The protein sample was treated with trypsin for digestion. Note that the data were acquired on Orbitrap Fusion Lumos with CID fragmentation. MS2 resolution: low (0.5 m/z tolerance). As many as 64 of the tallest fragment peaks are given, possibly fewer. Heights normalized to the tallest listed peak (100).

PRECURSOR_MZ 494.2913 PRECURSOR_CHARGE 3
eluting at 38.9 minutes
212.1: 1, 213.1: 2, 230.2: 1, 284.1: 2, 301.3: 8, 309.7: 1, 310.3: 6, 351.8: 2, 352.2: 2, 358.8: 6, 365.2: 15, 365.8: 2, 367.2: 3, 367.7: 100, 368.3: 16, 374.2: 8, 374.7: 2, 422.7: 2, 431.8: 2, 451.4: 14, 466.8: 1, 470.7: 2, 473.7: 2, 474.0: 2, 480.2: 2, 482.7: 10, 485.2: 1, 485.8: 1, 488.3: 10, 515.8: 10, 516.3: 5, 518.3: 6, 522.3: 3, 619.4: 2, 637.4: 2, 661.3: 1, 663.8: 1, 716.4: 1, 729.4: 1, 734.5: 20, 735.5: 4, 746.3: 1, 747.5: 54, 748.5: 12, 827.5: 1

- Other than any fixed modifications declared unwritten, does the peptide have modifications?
  Yes, namely a TMTpro tag on the N-terminus and a TMTpro tag on K9.

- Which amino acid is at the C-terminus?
  K, that is, lysine.

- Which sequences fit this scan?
  (+304.21)-AAATQPDAK(+304.21)
Certainty: firm, 99%

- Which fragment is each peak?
  - y4 2+, 367.7
- b5, 747.5
- y4, 734.5
- b5-H2O 2+, 365.2
- y1, 451.4
- b5 iso1, 748.5
- b8 2+, 515.8
- y6 2+, 482.7
- precursor-H2O 3+, 488.3
- b4-H2O 2+, 301.3
- b5 2+, 374.2
- y4-H2O 2+, 358.8
- b3, 518.3
- y4 iso1, 735.5
- y2, 522.3
- y5 2+, 431.8